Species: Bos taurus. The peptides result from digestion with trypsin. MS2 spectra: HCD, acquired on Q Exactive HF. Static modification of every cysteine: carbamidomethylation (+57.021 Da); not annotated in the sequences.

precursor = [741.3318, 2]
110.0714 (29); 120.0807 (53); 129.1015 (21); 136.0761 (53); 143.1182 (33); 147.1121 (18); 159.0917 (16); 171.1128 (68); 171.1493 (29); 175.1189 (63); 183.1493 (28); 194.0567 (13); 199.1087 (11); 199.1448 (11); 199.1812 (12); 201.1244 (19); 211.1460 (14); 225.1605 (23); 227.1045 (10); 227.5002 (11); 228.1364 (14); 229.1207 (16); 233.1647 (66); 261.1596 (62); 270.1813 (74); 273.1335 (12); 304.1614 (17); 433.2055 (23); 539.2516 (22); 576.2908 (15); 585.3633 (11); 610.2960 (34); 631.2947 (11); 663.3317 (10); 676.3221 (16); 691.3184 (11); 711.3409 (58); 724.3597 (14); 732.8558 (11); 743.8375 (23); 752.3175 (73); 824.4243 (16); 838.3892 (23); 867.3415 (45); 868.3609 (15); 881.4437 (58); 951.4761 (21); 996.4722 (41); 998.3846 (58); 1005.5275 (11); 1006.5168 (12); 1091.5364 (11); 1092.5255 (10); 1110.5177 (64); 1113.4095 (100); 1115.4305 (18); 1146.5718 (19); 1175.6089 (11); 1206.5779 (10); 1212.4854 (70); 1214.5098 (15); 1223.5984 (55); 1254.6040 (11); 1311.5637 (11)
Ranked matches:
1. GLVVDMDGFDEER [99%]
Theoretical neutral mass: 1480.6504 Da; Precursor error: -0.9 ppm; Precursor neutral mass: 1480.649 Da; Order taken from the database: G1-L2, G8-D10
Assignments:
120.08  immonium F
143.12  a2
171.11  b2
175.12  y1
270.18  b3
304.16  y2
433.21  y3
752.32  y6
867.34  y7
998.38  y8
1113.41  y9
1212.49  y10
1311.56  y11